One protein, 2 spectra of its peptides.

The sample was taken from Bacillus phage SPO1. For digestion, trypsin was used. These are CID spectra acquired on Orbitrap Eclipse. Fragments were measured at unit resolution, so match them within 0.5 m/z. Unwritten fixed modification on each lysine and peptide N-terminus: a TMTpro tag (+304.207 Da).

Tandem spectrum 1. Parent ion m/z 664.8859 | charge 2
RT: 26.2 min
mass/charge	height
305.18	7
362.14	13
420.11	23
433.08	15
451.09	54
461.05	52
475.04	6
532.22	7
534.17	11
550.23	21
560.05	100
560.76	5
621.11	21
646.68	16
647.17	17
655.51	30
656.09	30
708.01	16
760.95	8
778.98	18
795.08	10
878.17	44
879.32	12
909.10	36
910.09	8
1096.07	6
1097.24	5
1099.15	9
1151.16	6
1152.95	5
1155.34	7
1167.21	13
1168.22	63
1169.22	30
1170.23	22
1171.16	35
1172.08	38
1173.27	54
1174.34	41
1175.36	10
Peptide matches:
#1 DNSSAVK 98%
Fragment assignments:
451.09 y1
550.23 y2
795.08 y5
909.10 y6
420.11 b1
534.17 b2
778.98 b5
878.17 b6
433.08 y1-H2O
532.22 y2-H2O
760.95 b5-H2O
621.11 y3 or b3
708.01 b4 or y4
655.51 precursor-H2O^2+
879.32 b6 13C
910.09 y6 13C

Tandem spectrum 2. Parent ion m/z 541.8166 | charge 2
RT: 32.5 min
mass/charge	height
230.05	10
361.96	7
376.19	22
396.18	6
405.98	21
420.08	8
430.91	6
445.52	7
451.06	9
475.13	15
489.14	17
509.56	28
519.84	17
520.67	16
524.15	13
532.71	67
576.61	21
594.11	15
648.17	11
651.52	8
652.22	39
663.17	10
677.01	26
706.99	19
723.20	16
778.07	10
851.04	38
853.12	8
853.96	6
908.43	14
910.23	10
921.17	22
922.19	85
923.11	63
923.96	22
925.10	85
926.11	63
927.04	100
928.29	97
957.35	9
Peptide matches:
#1 ALYAQGR 99%
Fragment assignments:
430.91 y4
594.11 y5
706.99 y6
376.19 b1
489.14 b2
652.22 b3
723.20 b4
908.43 b6
532.71 precursor-H2O^2+

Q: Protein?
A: Gp19.3 (19.3, B6V2R4).

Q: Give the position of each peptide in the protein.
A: ALYAQGR (59-65), DNSSAVK (183-189).

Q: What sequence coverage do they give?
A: In residues: 14 of 343, or 4%.